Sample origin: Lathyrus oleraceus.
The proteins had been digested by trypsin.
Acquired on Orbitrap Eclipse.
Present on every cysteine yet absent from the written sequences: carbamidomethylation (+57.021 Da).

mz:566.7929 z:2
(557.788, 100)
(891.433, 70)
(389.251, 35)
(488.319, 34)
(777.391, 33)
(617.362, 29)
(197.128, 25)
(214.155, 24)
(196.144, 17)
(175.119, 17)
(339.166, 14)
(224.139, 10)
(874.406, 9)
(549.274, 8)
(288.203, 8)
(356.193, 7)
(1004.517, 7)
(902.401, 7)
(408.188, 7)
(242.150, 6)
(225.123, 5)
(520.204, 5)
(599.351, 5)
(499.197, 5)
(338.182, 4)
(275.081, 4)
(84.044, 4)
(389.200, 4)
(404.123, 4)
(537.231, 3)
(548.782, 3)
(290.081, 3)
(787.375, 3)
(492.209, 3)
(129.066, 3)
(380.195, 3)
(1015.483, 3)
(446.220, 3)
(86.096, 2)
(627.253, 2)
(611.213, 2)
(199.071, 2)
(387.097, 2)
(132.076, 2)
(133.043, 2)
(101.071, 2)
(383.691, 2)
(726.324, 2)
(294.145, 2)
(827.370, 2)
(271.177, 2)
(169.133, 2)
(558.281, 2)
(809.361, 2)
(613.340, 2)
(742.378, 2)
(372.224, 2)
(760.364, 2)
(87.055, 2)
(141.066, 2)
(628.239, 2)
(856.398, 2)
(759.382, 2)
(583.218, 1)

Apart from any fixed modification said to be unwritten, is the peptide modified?
Nope.

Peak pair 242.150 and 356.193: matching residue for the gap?
A gap of 114.043 fits asparagine (N), residue mass 114.043.

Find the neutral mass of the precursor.
Subtract 1.00728 from the m/z and multiply the result by 2: 1131.571 Da.

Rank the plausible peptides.
1. QLNCEVTIR (almost certain, 99%)

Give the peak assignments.
84.044: imm E-H2O
86.096: imm L/I
87.055: imm N
101.071: a1
133.043: imm C(cam)
175.119: y1
214.155: a2
224.139: b2-H2O
225.123: b2-NH3
242.150: b2
271.177: y2-NH3
275.081: int NC
288.203: y2
290.081: int CE
338.182: b3-H2O
339.166: b3-NH3
356.193: b3
372.224: y3-NH3
380.195: y6-H2O++
389.200: y6++
389.251: y3
404.123: int NCE
446.220: y7++
488.319: y4
499.197: b4-NH3
557.788: parent-H2O++
558.281: parent-NH3++
599.351: y5-H2O
617.362: y5
627.253: b5-H2O
628.239: b5-NH3
726.324: b6-H2O
759.382: y6-H2O
760.364: y6-NH3
777.391: y6
827.370: b7-H2O
874.406: y7-NH3
891.433: y7
1004.517: y8

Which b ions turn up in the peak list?
b2 and b3.

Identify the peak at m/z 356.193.
Identity of m/z 356.193: b3 - the first 3 residues (QLN), charge 1+.